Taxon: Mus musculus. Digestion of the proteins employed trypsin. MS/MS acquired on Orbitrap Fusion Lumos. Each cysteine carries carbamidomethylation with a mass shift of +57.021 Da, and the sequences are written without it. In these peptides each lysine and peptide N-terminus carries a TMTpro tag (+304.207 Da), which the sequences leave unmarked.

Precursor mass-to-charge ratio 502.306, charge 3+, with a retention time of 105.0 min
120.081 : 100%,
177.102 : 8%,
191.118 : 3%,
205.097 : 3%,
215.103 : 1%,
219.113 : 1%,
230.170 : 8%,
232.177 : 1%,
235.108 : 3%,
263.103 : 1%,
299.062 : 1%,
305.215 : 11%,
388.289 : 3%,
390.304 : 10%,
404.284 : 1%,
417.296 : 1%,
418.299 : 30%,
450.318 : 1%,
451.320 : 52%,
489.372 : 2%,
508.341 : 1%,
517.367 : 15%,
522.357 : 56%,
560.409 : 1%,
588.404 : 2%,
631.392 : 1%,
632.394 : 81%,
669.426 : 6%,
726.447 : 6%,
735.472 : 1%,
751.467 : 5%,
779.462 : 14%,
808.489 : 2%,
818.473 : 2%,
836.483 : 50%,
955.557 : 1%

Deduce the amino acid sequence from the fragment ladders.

The precursor m/z of 502.306 at charge 3+ translates to a neutral mass of 1503.896 Da.

y series, read from the C-terminus, beginning at water plus a proton (19.018):
y1 451.320: +432.302 = K(+304.21)
y2 522.357: +71.037 = A
y3 669.426: +147.069 = F
y4 726.447: +57.021 = G
From the last y ion up to MH+: 778.46 = an unresolved gap

The b ions, taken from the N-terminus, build up from a proton (1.007):
b1 418.299: +417.292 = L/I with the terminal +304.21
b2 517.367: +99.068 = V
b3 632.394: +115.027 = D
b4 779.462: +147.068 = F
b5 836.483: +57.021 = G
Remaining mass between the last b ion and MH+ - H2O: 650.41 = an unresolved gap

The spectrum matches LVDFGFAK, whose calculated mass is 1503.895 Da. Telling L from I takes more than these masses.

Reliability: 0.99
Ion assignments: 120.081 [immonium F], 632.394 [b(3)], 522.357 [y(2)], 451.320 [y(1)], 836.483 [b(5)], 418.299 [b(1)], 517.367 [b(2)], 779.462 [b(4)], 305.215 [intact tag], 390.304 [a(1)], 177.102 [internal FG-CO], 669.426 [y(3)], 726.447 [y(4)], 751.467 [a(4)], 205.097 [internal FG], 191.118 [internal FA-CO], 235.108 [internal DF-CO], 818.473 [b(5)-H2O], 489.372 [a(2)], 808.489 [a(5)], 263.103 [internal DF], 219.113 [internal FA], 215.103 [internal VD]